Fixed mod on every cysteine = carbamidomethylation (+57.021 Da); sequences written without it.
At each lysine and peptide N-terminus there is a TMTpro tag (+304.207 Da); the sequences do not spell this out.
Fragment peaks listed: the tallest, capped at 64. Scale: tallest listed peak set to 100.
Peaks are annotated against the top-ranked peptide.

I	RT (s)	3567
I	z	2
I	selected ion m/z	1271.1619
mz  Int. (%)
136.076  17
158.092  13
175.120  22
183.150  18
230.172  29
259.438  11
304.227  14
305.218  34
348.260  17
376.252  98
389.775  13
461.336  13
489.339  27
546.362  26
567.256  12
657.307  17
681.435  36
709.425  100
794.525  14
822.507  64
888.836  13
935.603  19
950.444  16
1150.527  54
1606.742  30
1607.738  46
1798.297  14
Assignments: y1 +R at 175.120; y7 at 950.444; y9 +AE at 1150.527; y13 at 1606.742; b1 +A at 376.252; b2 +I at 489.339; b3 +G at 546.362; b4 +Y at 709.425; b5 +L at 822.507; b6 +I at 935.603; y1-NH3 at 158.092; y9-NH3^2+ at 567.256; a1 at 348.260; a4 at 681.435; immonium Y at 136.076; tag ion at 305.218; y13 13C at 1607.738
Matches: {"AIGYLIPLMDAEYANYYTR": "99%"}
Modifications: only the fixed ones | Chemical formula: C112[13C]7H178N24[15N]2O33S | Mass error: +5.8 ppm | Explained intensity: 80% | Cleavages seen: 9 of 18 | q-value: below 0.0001 | Organism: Mus musculus | Order not fixed by the main ion series: P7-D10, A11-E12, Y13-T18

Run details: The specimen is from Mus musculus. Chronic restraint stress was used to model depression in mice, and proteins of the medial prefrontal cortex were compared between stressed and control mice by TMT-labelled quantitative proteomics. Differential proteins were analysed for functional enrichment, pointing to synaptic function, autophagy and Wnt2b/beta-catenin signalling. Recorded for this sample: material: medial prefrontal cortex. Enzyme used for proteolysis: trypsin. MS instrument: Orbitrap Fusion Lumos.